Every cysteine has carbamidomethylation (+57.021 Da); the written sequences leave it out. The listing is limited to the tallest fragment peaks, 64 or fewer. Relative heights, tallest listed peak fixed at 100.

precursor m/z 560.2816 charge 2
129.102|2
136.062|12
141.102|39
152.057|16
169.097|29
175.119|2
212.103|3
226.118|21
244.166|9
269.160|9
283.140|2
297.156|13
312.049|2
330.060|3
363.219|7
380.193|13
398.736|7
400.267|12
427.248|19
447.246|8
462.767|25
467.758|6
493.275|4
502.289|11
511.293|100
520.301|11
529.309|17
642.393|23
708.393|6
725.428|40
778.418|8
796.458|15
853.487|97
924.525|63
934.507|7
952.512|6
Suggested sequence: PAGAT[Phospho]LERPK (99%)
Modified residues: phosphorylation on T5
Molecular formula: C45H79N14O17P
Monoisotopic mass: 1118.5485 Da
Precursor error: +0.1 ppm
Matched intensity: 84%
Backbone bonds with an ion: 7 of 9
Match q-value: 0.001
Protein's organism: Homo sapiens
Annotated peaks: 244.166 y2 | 400.267 y3 | 529.309 y4 | 642.393 y5 | 169.097 b2 | 226.118 b3 | 297.156 b4 | 129.102 y1-H2O | 725.428 y6-H3PO4 | 363.219 y6-H3PO4 2+ | 398.736 y7-H3PO4 2+ | 853.487 y8-H3PO4 | 427.248 y8-H3PO4 2+ | 924.525 y9-H3PO4 | 462.767 y9-H3PO4 2+ | 380.193 b5-H3PO4 | 493.275 b6-H3PO4 | 778.418 b8-H3PO4 | 141.102 a2 | 269.160 a4 | 511.293 parent-H3PO4 2+

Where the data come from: Sample from Homo sapiens. Experimental condition: material: cancer cell line. Digestion: trypsin. The spectra were recorded on Q Exactive Plus.